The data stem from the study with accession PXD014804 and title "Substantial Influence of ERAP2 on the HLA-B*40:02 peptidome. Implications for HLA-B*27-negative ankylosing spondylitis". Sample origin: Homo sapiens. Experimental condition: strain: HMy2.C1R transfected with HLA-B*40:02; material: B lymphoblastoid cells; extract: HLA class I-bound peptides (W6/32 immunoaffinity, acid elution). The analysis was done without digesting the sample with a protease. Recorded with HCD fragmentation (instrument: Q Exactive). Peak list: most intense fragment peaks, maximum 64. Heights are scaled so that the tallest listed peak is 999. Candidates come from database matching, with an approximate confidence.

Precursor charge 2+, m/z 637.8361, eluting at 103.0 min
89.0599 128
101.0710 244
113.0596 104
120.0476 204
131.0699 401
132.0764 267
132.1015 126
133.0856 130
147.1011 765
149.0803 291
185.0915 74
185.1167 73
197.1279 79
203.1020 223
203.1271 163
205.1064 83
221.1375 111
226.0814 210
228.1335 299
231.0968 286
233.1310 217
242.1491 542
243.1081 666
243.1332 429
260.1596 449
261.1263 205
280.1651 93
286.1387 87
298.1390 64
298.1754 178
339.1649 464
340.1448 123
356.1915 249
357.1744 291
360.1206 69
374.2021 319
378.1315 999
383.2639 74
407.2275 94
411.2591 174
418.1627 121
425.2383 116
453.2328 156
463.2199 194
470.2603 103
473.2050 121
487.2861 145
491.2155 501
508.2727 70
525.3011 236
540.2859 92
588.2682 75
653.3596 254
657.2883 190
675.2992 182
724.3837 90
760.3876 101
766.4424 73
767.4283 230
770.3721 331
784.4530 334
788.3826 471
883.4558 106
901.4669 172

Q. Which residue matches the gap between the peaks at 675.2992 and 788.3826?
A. Observed 113.0834, residue mass 113.0841, matched to leucine or isoleucine (L/I).

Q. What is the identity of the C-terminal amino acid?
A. L/I, leucine or isoleucine.

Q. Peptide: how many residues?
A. Length: 11 residues.

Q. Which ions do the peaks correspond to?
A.
y1	132.10
y2	260.16
y3	374.20
y4	487.29
y7	784.45
b2	231.10
b3	378.13
b4	491.22
b5	588.27
b6	675.30
b7	788.38
b8	901.47
y2-H2O	242.15
y2-NH3	243.13
y3-H2O	356.19
y3-NH3	357.17
y4-NH3	470.26
y7-H2O	766.44
y7-NH3	767.43
b3-H2O	360.12
b4-H2O	473.21
b6-H2O	657.29
b7-CH4SO	724.38
b7-H2O	770.37
b8-H2O	883.46
a2	203.10
a4	463.22
a7	760.39
int(PS)	185.09
int(LN)	228.13
int(M[Oxidation]L-CO)	233.13
int(NQ)	243.11
int(M[Oxidation]L)	261.13
int(LPS-H2O)	280.17
int(LPS)	298.18
int(LPSI)	411.26
int(PSILN)	525.30
int(PSILNQ)	653.36
imm. Q	101.07

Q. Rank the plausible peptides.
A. TEM[Oxidation]LPSILNQL - 99%

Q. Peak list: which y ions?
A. y1, y2, y3, y4 and y7.

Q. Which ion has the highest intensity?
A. The peak at m/z 378.1315 is b3: the first 3 residues (TEM), charge 1+.

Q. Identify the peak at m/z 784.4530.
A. m/z 784.4530 is labelled y7, which refers to the last 7 residues (PSILNQL), charge 1+.